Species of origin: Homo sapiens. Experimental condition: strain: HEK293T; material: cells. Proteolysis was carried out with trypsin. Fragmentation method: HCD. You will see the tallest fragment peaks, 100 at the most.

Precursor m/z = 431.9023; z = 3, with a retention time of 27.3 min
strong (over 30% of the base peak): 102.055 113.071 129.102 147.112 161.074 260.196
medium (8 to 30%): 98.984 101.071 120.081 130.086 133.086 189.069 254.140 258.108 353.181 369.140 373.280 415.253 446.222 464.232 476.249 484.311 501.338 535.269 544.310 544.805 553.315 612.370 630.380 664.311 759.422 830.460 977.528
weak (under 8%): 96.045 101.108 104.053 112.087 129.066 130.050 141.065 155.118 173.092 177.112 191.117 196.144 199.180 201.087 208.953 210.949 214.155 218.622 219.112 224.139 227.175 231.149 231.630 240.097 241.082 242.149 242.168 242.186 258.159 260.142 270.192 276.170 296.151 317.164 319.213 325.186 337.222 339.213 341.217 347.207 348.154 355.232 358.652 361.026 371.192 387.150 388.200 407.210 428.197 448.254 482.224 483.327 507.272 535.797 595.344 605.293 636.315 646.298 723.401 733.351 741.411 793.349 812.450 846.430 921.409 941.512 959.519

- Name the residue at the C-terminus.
  K, lysine.

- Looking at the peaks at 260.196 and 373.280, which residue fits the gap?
  They sit 113.084 apart, and that matches leucine or isoleucine (L/I) (residue mass 113.084).

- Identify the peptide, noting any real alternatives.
  GMKFAEEQLLK
Estimated confidence: confident, 99%

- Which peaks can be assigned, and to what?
  129.102: y1-H2O
147.112: y1
102.055: immonium E
161.074: a2
260.196: y2
130.086: y1-NH3
630.380: y5
373.280: y3
535.269: b5
553.315: y9 2+
120.081: immonium F
484.311: y4-NH3
501.338: y4
464.232: b4
664.311: b6
977.528: y8
830.460: y7
612.370: y5-H2O
476.249: int. KFAE
446.222: b4-H2O
544.805: y9-NH3 2+
544.310: y9-H2O 2+
101.071: immonium Q
353.181: int. EQL-H2O
189.069: b2
258.108: int. EQ
369.140: int. EEQ-H2O
759.422: y6
104.053: immonium M
483.327: y4-H2O
741.411: y6-H2O
959.519: y8-H2O
371.192: int. EQL
240.097: int. EQ-H2O
242.186: y2-H2O
199.180: int. LL-CO
812.450: y7-H2O
219.112: int. FA
921.409: b8
242.149: int. QL
191.117: int. FA-CO
201.087: int. AE
260.142: int. MK
317.164: b3
355.232: int. QLL
101.108: immonium K
276.170: int. KF
507.272: a5
347.207: int. KFA
793.349: b7
214.155: int. QL-CO
387.150: int. EEQ
173.092: int. AE-CO
646.298: b6-H2O
348.154: int. FAE
227.175: int. LL
636.315: a6
407.210: int. MKF